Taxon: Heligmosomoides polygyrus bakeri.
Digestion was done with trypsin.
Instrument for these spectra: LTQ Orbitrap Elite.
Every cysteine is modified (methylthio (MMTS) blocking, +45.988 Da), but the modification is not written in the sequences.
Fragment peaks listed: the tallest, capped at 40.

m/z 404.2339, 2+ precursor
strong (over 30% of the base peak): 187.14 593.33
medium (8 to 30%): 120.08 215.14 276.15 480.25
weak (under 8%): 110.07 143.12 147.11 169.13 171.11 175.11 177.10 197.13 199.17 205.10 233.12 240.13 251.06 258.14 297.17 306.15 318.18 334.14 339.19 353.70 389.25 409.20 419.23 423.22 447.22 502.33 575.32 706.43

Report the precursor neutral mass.
Mass (neutral) 806.453 Da, computed as (m/z − 1.00728) × 2.

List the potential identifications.
TLLGFEK
Confidence in the match: confident, 99%

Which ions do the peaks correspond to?
Imm-F 120.08, a2 187.14, b2-H2O 197.13, internal GF 205.10, b2 215.14, y2-H2O 258.14, y2 276.15, y5++ 297.17, internal LGF 318.18, internal GFE 334.14, y3 423.22, internal LGFE 447.22, y4 480.25, y5-H2O 575.32, y5 593.33

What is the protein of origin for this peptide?
glutathione transferase (HPBE_LOCUS632, A0A183F389), residues 108 to 114 (shared; other genes: 1).

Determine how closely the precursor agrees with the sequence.
The mass error is -0.7 ppm, as the calculated m/z is 404.2342.

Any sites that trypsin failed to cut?
No site was missed.